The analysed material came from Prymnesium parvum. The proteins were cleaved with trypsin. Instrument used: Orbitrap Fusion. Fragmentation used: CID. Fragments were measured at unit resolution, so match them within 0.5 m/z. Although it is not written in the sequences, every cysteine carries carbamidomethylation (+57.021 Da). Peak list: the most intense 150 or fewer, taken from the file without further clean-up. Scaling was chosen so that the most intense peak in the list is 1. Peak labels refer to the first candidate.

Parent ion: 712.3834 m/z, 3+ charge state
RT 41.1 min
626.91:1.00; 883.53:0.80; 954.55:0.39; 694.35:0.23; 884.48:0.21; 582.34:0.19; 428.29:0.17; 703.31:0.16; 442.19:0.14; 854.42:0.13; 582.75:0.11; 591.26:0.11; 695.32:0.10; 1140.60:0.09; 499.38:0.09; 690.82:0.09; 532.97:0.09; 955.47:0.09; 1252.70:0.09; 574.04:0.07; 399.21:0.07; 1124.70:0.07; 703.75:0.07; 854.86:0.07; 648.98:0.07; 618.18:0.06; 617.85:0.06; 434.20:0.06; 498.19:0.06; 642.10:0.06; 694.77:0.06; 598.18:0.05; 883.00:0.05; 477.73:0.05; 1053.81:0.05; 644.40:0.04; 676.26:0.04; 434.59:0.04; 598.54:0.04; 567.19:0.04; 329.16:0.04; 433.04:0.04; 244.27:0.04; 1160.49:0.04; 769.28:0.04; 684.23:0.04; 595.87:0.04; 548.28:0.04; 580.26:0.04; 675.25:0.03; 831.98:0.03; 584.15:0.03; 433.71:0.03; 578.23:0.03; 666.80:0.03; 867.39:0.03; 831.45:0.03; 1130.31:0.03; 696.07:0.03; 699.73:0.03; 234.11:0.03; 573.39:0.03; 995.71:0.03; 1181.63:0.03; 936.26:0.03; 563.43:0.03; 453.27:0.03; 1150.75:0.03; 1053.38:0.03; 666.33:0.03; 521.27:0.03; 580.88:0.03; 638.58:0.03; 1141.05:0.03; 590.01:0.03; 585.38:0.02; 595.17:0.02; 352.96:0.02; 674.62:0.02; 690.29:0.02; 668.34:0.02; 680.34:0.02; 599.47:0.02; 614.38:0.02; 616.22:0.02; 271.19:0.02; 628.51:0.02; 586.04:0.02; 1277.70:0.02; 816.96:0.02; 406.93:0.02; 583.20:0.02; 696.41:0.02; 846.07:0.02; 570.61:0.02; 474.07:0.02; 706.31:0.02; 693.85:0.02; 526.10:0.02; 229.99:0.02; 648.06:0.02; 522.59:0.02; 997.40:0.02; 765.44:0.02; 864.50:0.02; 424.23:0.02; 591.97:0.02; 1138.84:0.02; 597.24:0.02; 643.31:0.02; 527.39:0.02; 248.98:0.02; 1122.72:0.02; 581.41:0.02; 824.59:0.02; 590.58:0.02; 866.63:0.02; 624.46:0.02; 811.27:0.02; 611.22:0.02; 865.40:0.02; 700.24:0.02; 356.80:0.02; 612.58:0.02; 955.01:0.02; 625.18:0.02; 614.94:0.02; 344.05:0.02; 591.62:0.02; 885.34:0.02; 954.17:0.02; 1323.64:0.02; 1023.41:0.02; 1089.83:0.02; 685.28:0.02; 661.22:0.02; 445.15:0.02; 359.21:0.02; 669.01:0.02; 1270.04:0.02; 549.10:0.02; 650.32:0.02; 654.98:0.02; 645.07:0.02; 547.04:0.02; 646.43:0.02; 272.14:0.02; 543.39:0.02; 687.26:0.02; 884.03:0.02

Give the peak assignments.
- 244.27: y2
- 399.21: b4
- 428.29: y4
- 442.19: y9²⁺
- 499.38: y5
- 532.97: b11-H2O²⁺
- 582.34: b12-H2O²⁺
- 591.26: b12²⁺
- 626.91: b13²⁺
- 854.42: b18²⁺
- 883.53: y9
- 954.55: y10
- 1140.60: y12
- 1181.63: b12
- 1252.70: b13

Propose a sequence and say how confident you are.
#1 KAQAPAQQTASVAPTSVAPSPK: 99%